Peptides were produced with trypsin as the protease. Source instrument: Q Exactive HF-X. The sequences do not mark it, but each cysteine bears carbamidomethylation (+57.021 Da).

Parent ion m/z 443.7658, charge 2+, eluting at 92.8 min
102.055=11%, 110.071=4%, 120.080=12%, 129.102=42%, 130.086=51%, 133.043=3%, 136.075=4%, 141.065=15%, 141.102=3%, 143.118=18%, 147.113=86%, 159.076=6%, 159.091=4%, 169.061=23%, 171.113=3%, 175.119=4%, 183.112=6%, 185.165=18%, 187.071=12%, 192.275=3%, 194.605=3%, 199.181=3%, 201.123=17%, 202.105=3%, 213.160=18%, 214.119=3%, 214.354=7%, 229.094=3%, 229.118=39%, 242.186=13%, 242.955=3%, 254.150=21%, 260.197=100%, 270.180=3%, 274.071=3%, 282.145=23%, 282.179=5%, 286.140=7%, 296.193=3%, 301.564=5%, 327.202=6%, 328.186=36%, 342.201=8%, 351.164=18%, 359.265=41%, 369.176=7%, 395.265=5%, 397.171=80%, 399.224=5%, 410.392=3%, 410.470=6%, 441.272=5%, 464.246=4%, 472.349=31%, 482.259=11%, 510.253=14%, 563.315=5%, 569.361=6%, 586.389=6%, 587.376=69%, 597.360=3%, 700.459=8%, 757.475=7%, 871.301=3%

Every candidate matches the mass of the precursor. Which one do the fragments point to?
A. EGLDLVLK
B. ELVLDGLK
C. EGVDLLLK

A = EGLDLVLK.

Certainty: near certain
Annotated peaks: 147.113 y1 | 260.197 y2 | 359.265 y3 | 472.349 y4 | 587.376 y5 | 700.459 y6 | 757.475 y7 | 187.071 b2 | 129.102 y1-H2O | 130.086 y1-NH3 | 242.186 y2-H2O | 569.361 y5-H2O | 169.061 b2-H2O | 282.145 b3-H2O | 397.171 b4-H2O | 510.253 b5-H2O | 102.055 a1 | 159.076 a2 | 143.118 internal-GL-CO | 171.113 internal-GL | 185.165 internal-LV-CO | 201.123 internal-LD-CO | 213.160 internal-LV | 229.118 internal-LD | 286.140 internal-GLD | 328.186 internal-DLV | 342.201 internal-LDL | 399.224 internal-GLDL | 441.272 internal-LDLV